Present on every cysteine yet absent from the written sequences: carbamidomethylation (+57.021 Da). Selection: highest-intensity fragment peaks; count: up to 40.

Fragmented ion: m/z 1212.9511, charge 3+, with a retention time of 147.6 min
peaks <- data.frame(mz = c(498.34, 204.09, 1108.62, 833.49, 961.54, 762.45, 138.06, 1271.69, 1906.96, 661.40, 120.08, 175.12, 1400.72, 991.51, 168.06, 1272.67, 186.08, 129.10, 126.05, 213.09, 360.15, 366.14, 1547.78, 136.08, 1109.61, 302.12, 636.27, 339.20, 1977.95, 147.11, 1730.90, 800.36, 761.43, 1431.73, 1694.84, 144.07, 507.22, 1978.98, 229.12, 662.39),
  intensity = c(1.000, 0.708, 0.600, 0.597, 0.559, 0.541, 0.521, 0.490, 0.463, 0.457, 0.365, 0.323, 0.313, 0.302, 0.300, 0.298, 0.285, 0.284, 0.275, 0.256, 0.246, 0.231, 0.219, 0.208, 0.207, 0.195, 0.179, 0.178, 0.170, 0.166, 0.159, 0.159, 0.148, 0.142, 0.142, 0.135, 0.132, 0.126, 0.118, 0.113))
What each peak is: 175.12 is y_1, 498.34 is y_4, 661.40 is y_5, 762.45 is y_6, 833.49 is y_7, 961.54 is y_8, 1108.62 is y_9, 1271.69 is y_10, 1400.72 is y_11, 1547.78 is y_12, 1694.84 is y_13, 1906.96 is y_15, 1977.95 is y_16, 761.43 is b_7, 1431.73 is b_13, 1730.90 is b_16, 213.09 is internal PD, 229.12 is internal VE, 339.20 is internal PAAV, 360.15 is internal PDF, 507.22 is internal PDFF, 636.27 is internal PDFFE, 120.08 is imm F, 136.08 is imm Y
Sequence: FKFPAAVVVEDDLEVAPDFFEYFQATYPLLR
Confidence in the match: 0.98
Modifications: none; Molecular formula: C176H250N36O48; Calculated monoisotopic mass: 3635.8228 Da; Share of listed intensity explained: 65%; Organism: Mus musculus; Observed mass: 3635.831 Da; Stretches of unproven order: F1-V7, V8-L13, E14-V15, P17-D18, P28-L30

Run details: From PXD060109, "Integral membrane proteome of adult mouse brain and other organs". In terms of species, the sample is from Mus musculus. Membrane preparations extracted with 100 mM Na2CO3 pH 11, pellets solubilized in ComplexioLyte91, short SDS-PAGE, in-gel tryptic digestion; nanoLC C18 reversed-phase, LTQ Orbitrap XL (also Q Exactive HF-X), label-free quantification. Sample conditions: genotype: wild type; material: intestine; extract: integral membrane fraction (carbonate-extracted); time: adult. For digestion, trypsin was used.